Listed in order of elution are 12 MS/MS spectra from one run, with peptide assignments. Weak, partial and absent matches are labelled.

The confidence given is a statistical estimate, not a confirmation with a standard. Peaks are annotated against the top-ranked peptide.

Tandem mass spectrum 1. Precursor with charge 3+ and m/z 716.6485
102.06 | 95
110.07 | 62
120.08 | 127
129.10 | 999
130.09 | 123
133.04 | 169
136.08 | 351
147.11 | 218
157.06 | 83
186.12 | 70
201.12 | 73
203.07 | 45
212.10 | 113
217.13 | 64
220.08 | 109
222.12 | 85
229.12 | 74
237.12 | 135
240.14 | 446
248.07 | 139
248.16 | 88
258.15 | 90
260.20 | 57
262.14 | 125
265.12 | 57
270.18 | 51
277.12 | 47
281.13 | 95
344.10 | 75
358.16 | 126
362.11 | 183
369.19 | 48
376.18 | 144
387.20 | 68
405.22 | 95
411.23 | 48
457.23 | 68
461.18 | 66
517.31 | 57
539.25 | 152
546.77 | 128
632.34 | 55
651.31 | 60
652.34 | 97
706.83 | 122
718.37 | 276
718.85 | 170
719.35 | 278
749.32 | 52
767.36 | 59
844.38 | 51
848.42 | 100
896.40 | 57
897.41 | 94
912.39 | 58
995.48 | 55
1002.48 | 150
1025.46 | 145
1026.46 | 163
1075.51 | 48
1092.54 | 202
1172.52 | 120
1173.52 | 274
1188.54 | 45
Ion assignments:
ion	m/z
y1	147.11
y4	517.31
y5	632.34
y7	848.42
y8	995.48
y9	1092.54
y9^2	546.77
y14^2	844.38
b2	248.07
b3	362.11
b4	461.18
y1-H2O	129.10
y1-NH3	130.09
y2-NH3	258.15
y9-NH3	1075.51
b3-H2O	344.10
a1	133.04
a2	220.08
Imm-E	102.06
Imm-F	120.08
Imm-Y	136.08
Best hit: C[Carbamidomethyl]SNVTYSDEPFTDDKNQK
Assignment confidence: 0.99
Next best: n/a
Modified residues: carbamidomethylation on C1 | Bond coverage: 9 of 17 | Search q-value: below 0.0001 | Organism: Candida albicans | Order not shown by the fragments: C1-S2, T5-E9, T12-D13, K15-Q17
Probable co-eluting peptide: EKFEEDIYNDK/2 at m/z 715.33, with y2 262.14, y3 376.18, b3 405.22, y4 539.25, y5 652.34, y6 767.36, y7 896.40, y9 1172.52

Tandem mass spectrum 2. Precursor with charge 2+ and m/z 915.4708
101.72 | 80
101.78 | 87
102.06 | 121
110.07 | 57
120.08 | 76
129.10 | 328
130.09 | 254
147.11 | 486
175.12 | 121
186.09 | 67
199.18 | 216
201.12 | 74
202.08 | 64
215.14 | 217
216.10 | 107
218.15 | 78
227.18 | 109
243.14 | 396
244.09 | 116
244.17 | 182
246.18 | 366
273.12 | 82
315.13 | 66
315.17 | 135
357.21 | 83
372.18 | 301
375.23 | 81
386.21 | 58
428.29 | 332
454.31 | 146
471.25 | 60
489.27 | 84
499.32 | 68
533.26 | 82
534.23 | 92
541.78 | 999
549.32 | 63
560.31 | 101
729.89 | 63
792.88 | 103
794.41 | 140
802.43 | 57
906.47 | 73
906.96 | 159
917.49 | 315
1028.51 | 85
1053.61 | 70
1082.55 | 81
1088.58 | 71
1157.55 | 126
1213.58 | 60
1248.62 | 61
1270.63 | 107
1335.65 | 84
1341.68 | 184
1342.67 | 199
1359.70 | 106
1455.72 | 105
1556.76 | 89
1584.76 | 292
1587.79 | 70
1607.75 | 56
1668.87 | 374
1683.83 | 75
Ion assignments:
ion	m/z
y1	147.11
y2	246.18
y3	375.23
y4	489.27
y5	560.31
y7	802.43
y12	1359.70
y13^2	729.89
y14	1587.79
y14^2	794.41
b2	243.14
b3	372.18
b4	471.25
b9	1028.51
b10	1157.55
b11	1270.63
b12	1341.68
b13	1455.72
b14	1584.76
b14^2	792.88
b15	1683.83
y1-H2O	129.10
y1-NH3	130.09
y3-H2O	357.21
y12-NH3	1342.67
a2	215.14
a14	1556.76
precursor-H2O^2	906.47
precursor-NH3^2	906.96
int NA	186.09
int VT	201.12
int TN	216.10
int NE	244.09
int ANE	315.13
int VTN	315.17
int VTNA	386.21
Imm-E	102.06
Best hit: LEEVTNARDELANEVK
Assignment confidence: 0.99
Next best: n/a
Modified residues: none | Bond coverage: 10 of 15 | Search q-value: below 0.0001 | Organism: Candida albicans | Order not shown by the fragments: L1-E2, T5-D9

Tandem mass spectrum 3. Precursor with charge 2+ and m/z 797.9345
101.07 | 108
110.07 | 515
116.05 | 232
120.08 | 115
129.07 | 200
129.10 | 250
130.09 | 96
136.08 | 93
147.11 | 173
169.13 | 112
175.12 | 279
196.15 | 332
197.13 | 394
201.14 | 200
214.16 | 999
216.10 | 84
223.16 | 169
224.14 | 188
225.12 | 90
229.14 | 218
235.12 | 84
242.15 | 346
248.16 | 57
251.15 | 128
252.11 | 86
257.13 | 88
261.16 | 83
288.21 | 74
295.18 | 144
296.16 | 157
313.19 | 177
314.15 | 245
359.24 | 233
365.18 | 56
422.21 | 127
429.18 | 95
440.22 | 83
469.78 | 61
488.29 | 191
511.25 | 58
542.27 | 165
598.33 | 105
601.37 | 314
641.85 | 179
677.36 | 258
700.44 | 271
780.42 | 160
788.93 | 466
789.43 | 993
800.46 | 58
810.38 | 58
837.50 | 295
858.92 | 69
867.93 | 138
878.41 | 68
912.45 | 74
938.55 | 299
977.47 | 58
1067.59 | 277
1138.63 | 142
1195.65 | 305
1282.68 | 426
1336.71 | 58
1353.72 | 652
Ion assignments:
ion	m/z
y1	175.12
y2	288.21
y3	359.24
y4	488.29
y5	601.37
y6	700.44
y7	837.50
y8	938.55
y8^2	469.78
y9	1067.59
y10	1138.63
y11	1195.65
y11^2	598.33
y12	1282.68
y12^2	641.85
y13	1353.72
y13^2	677.36
b2	242.15
b3	313.19
y13-NH3	1336.71
b2-H2O	224.14
b2-NH3	225.12
b3-H2O	295.18
b3-NH3	296.16
b5-NH3	440.22
b6-NH3	511.25
b9-NH3	878.41
b10-NH3	977.47
a1	101.07
a2	214.16
precursor-H2O^2	788.93
precursor-NH3^2	789.43
int GA	129.07
int ASG	216.10
Imm-H	110.07
Best hit: QIASGAETHVIEALR
Assignment confidence: 0.99
Next best: n/a
Modified residues: none | Bond coverage: 13 of 14 | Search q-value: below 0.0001 | Organism: Candida albicans | Order not shown by the fragments: Q1-I2

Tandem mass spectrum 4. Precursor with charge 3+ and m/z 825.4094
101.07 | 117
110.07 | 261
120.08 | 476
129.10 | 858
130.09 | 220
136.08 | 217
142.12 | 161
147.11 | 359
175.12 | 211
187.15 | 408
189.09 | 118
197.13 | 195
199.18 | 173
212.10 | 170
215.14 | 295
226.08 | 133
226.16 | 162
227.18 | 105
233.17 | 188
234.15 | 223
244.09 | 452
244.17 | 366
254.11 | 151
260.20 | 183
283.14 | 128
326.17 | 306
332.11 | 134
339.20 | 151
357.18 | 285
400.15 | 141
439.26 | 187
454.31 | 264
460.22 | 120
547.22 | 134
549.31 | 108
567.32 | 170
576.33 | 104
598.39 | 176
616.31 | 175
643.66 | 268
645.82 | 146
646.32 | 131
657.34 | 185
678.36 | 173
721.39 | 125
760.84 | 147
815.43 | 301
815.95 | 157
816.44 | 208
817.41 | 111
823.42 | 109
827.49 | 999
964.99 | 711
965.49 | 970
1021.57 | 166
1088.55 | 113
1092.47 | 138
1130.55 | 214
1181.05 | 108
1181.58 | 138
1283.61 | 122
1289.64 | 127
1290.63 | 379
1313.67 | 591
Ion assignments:
ion	m/z
y1	175.12
y4	549.31
y5	678.36
y6	815.43
y12	1313.67
y12^2	657.34
y13^2	721.39
y15^2	823.42
y18^2	964.99
y21^2	1130.55
y22^2	1181.05
b2	215.14
b2-H2O	197.13
a2	187.15
int GEG-H2O	226.08
int GEG	244.09
int SED	332.11
int ELN	357.18
int PGEGFK	616.31
Imm-H	110.07
Imm-F	120.08
y18^2 isotope	965.49
Best hit: ITSEDPGEGFKPSGGSLHELNFR
Assignment confidence: 0.90
Next best: n/a
Modified residues: none | Bond coverage: 10 of 22 | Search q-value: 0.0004 | Organism: Candida albicans | Order not shown by the fragments: S3-D5, P6-E8, G9-F10, P12-L17, L20-F22

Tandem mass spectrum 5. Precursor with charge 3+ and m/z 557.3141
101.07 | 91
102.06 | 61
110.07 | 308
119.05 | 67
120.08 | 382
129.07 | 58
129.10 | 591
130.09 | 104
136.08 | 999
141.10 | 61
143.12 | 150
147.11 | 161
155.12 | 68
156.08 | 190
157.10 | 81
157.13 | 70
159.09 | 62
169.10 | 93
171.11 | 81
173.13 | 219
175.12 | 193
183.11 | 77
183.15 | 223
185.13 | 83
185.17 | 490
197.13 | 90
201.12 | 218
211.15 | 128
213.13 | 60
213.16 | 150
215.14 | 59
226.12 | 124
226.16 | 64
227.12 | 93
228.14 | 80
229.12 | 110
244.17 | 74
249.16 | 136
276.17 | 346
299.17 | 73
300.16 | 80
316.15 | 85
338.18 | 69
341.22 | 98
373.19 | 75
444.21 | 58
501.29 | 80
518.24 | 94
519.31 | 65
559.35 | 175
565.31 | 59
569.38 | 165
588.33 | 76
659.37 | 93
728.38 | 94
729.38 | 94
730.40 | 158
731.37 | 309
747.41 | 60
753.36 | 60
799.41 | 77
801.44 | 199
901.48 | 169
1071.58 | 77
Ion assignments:
ion	m/z
y1	175.12
y2	276.17
y6	731.37
y8	901.48
y10	1071.58
b2	213.16
y3-H2O	373.19
a2	185.17
int GLG	228.14
int AGLG	299.17
int DIA	300.16
int SDI	316.15
int GLGI	341.22
Best hit: LVSDIAGLGIPDKDTR
Assignment confidence: 0.90
Next best: n/a
Modified residues: none | Bond coverage: 6 of 15 | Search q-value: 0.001 | Organism: Candida albicans | Order not shown by the fragments: L1-V2, S3-A6, G7-L8, G9-I10, P11-D14

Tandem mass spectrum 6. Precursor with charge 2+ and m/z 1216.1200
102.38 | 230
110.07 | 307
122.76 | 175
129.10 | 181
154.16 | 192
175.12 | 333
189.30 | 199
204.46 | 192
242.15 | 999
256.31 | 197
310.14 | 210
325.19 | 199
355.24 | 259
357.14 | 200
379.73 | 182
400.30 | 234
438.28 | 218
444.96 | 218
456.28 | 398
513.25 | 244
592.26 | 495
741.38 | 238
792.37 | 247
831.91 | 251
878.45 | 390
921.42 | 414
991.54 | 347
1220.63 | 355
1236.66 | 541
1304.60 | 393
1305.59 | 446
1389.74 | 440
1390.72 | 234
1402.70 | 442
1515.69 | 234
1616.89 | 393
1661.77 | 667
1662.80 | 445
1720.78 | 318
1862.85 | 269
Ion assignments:
ion	m/z
y5	592.26
y7	792.37
y8	921.42
y15	1661.77
y17	1862.85
b2	242.15
b3	355.24
b4	456.28
y1-H2O	129.10
b4-H2O	438.28
Best hit: IQLTLNSPTEDGKIESISENDK
Assignment confidence: 0.90
Next best: n/a
Modified residues: none | Bond coverage: 8 of 21 | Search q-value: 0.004 | Organism: Candida albicans | Order not shown by the fragments: I1-Q2, N6-S7, P8-I14, S16-I17, S18-K22

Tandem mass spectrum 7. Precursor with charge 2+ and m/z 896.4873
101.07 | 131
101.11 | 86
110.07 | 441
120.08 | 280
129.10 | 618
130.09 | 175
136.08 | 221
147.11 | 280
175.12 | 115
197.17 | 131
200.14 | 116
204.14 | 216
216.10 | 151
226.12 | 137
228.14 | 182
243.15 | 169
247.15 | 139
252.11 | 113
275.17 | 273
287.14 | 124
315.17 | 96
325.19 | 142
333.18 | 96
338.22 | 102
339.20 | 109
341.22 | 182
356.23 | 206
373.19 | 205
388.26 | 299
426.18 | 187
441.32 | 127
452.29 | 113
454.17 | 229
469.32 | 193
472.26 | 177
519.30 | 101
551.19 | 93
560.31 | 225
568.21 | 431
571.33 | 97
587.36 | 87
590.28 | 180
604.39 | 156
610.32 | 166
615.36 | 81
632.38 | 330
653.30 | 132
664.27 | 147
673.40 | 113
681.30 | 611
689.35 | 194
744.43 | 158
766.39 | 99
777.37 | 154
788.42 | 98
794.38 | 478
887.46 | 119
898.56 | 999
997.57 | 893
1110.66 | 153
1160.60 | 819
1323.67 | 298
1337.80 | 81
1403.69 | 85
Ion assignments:
ion	m/z
y1	147.11
y2	204.14
y3	333.18
y5	590.28
y6	689.35
y7	788.42
y10	1160.60
y11	1323.67
b2	243.15
b3	356.23
b4	469.32
b5	632.38
y1-H2O	129.10
y1-NH3	130.09
y3-H2O	315.17
b2-NH3	226.12
b3-H2O	338.22
b3-NH3	339.20
b4-NH3	452.29
b5-NH3	615.36
a1	101.11
a4	441.32
a5	604.39
int NLL	341.22
int PFQ	373.19
int PFQV	472.26
int PFQVV	571.33
Imm-Q	101.07
Imm-F	120.08
Imm-Y	136.08
Best hit: KNLLYPFQVVEQEGK
Assignment confidence: 0.99
Next best: n/a
Modified residues: none | Bond coverage: 10 of 14 | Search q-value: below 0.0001 | Organism: Candida albicans | Order not shown by the fragments: K1-N2, P6-Q8, E11-Q12

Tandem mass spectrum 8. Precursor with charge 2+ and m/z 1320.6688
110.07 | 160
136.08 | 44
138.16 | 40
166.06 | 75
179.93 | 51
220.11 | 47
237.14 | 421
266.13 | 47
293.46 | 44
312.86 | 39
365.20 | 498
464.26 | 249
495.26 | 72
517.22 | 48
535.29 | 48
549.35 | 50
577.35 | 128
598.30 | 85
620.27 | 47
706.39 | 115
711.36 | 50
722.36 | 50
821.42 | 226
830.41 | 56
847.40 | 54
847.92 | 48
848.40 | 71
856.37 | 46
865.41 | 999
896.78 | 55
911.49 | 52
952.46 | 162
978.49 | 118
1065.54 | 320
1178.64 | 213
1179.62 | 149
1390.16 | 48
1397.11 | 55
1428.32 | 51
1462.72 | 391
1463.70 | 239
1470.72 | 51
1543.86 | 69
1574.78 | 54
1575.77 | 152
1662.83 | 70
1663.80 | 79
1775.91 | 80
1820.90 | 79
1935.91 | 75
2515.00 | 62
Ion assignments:
ion	m/z
y4	495.26
y8	865.41
y9	978.49
y13	1462.72
y14	1575.77
b2	237.14
b3	365.20
b4	464.26
b5	577.35
b6	706.39
b7	821.42
b8	952.46
b9	1065.54
b10	1178.64
b14	1662.83
b15	1775.91
y8-H2O	847.40
a5	549.35
int HQ	266.13
int PSYHI	598.30
Imm-H	110.07
Imm-Y	136.08
Best hit: VHQVLEDMIIPSYHIPGTDQYGK
Assignment confidence: 0.99
Next best: n/a
Modified residues: none | Bond coverage: 12 of 22 | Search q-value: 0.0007 | Organism: Candida albicans | Order not shown by the fragments: V1-H2, P11-H14, P16-D19, Q20-K23

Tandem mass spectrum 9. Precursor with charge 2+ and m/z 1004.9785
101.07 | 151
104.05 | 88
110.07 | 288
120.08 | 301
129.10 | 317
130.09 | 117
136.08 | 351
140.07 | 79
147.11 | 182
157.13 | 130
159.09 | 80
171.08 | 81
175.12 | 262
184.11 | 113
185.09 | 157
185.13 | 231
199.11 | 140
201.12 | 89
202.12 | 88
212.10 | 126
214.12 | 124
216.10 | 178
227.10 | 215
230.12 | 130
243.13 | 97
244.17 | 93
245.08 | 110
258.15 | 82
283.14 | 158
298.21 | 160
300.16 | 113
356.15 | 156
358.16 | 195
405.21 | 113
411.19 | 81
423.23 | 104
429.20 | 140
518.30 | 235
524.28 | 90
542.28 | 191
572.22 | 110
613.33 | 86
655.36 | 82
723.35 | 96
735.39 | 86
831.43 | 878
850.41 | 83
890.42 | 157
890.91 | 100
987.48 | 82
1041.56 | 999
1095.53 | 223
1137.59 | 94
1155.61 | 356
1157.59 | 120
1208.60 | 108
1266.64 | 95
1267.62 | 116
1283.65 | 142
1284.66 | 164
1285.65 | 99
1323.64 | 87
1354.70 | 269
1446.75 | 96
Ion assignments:
ion	m/z
y1	147.11
y3	423.23
y5	723.35
y9	1095.53
y10	1208.60
y11	1323.64
y15^2	890.42
b2	230.12
y1-H2O	129.10
y1-NH3	130.09
y2-H2O	258.15
y3-H2O	405.21
b2-H2O	212.10
a1	101.07
a2	202.12
int PEE	356.15
int PEETD	572.22
Imm-M	104.05
Imm-H	110.07
Imm-F	120.08
Imm-Y	136.08
Best hit: QTPEETDIGMIAHYFEK
Assignment confidence: 0.90
Next best: n/a
Modified residues: none | Bond coverage: 7 of 16 | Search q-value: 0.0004 | Order not shown by the fragments: Q1-T2, P3-T6, G9-A12, H13-Y14, F15-E16
Probable co-eluting peptide: ALLEDLAQNPIPTDLTER/2 at m/z 1005.04, with y1 175.12, b2 185.13, b3 298.21, y4 518.30, b5 542.28, b6 655.36, y7 831.43, y9 1041.56, y10 1155.61, y12 1354.70

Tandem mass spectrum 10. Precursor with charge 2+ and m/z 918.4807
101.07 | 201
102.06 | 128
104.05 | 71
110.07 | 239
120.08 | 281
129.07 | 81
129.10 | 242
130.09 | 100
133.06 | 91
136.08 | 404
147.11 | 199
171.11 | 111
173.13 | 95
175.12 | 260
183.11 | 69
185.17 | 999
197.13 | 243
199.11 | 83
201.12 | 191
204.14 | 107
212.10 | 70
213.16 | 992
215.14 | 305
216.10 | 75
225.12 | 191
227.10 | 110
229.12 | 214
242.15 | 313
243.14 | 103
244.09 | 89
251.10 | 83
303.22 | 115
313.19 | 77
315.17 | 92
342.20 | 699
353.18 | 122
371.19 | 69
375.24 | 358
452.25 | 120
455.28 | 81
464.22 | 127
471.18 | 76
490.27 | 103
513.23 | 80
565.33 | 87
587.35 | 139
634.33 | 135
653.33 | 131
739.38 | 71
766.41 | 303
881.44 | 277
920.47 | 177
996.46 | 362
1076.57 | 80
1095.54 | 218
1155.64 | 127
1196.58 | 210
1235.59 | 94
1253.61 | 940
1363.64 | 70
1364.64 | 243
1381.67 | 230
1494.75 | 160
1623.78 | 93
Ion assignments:
ion	m/z
y1	175.12
y3	375.24
y4	490.27
y5	653.33
y6	766.41
y7	881.44
y8	996.46
y9	1095.54
y10	1196.58
y11	1253.61
y12	1381.67
y13	1494.75
b2	213.16
b3	342.20
b4	455.28
y12-NH3	1364.64
b5-H2O	565.33
a2	185.17
int TV-CO	173.13
int TV-H2O	183.11
int TV	201.12
int EL-CO	215.14
int EL-H2O	225.12
int VE	229.12
int LQ	242.15
int EL	243.14
int ELQ-H2O	353.18
int ELQ	371.19
Imm-Q	101.07
Imm-E	102.06
Imm-Y	136.08
Best hit: LVELQGTVDDLYDSLR
Assignment confidence: 0.99
Next best: n/a
Modified residues: none | Bond coverage: 13 of 15 | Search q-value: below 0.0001 | Organism: Candida albicans | Order not shown by the fragments: L1-V2, S14-L15

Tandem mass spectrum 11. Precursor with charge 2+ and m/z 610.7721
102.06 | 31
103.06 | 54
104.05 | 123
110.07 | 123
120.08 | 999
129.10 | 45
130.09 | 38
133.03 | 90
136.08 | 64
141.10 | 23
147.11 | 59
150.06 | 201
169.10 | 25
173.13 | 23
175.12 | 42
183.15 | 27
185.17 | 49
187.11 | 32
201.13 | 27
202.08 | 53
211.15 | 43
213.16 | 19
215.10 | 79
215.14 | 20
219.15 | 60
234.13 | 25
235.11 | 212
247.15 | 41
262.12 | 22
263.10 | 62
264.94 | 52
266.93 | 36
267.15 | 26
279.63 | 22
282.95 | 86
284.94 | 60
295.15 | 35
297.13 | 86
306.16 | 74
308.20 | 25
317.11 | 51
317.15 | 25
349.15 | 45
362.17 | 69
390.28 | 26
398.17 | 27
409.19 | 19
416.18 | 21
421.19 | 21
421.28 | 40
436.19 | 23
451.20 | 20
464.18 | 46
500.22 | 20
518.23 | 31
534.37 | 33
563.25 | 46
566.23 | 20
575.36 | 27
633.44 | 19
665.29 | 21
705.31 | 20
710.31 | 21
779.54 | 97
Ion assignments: no assignments
Best hit: no peptide assigned

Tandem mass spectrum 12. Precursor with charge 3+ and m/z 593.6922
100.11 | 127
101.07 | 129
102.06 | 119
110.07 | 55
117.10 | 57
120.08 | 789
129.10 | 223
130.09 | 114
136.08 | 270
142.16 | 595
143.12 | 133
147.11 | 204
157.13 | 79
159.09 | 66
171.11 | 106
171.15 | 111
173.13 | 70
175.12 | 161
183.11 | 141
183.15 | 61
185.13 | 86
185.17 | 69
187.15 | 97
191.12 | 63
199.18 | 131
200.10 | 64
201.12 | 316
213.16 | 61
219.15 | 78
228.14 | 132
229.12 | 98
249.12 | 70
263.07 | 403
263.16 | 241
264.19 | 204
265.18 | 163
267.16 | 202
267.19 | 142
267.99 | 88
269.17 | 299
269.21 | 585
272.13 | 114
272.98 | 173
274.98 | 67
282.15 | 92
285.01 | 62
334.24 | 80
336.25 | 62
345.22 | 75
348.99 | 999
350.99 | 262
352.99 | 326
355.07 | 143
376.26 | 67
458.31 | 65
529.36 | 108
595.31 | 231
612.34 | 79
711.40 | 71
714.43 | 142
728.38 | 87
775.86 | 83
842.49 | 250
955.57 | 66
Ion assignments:
ion	m/z
y1	175.12
y3	345.22
y4	458.31
y5^2	265.18
y7	714.43
y9	842.49
y10	955.57
b2	228.14
b6	612.34
b7	711.40
b3-NH3	282.15
b6-NH3	595.31
Imm-Q	101.07
Imm-E	102.06
Best hit: VQAEALVLLGANAAIIGR
Assignment confidence: 0.90
Next best: n/a
Modified residues: none | Bond coverage: 10 of 17 | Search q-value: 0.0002 | Organism: Candida albicans | Order not shown by the fragments: V1-Q2, A3-L6, G10-A11, N12-A13, I16-G17

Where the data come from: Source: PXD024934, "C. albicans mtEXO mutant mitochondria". The sample under study is from Candida albicans. The study examines how loss of the main mitochondrial RNA-degrading complex (mtEXO) changes the mitochondrial proteome of Candida albicans. Proteins from mitochondria isolated from mutant and control strains were compared by LC-MS/MS. Experimental condition: material: isolated mitochondria; extract: FASP trypsin digest. Digestion: trypsin. MS2 spectra: HCD, acquired on LTQ Orbitrap Elite.